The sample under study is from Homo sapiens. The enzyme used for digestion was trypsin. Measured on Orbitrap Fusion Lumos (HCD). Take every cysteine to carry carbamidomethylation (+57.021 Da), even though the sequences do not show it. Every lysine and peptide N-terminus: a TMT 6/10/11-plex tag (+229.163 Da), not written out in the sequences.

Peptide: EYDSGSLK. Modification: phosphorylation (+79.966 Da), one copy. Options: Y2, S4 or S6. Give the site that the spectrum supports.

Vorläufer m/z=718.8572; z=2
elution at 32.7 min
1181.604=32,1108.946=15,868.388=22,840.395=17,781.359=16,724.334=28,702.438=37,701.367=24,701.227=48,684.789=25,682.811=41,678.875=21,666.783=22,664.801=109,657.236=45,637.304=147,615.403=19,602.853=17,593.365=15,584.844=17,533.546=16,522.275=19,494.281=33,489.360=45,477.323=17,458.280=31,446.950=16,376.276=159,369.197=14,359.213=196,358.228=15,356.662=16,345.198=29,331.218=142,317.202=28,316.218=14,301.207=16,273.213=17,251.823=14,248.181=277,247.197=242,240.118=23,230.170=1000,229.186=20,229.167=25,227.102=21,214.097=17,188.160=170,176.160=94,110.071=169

Localized to S6: EYDSGS[Phospho]LK. The modification must be on S6, not on S4, to fit b4 at 724.334 and b5 at 781.359. A modification at S6 accounts for b2 at 522.275, b3 at 637.304 and b4 at 724.334, whereas one at Y2 does not.

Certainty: very high, 99%
Peak identities: 230.17 = cleaved tag, 331.22 = a1, 359.21 = b1, 376.28 = y1, 489.36 = y2, 494.28 = a2, 522.28 = b2, 615.40 = y4-H3PO4, 637.30 = b3, 702.44 = y5-H3PO4, 724.33 = b4, 781.36 = b5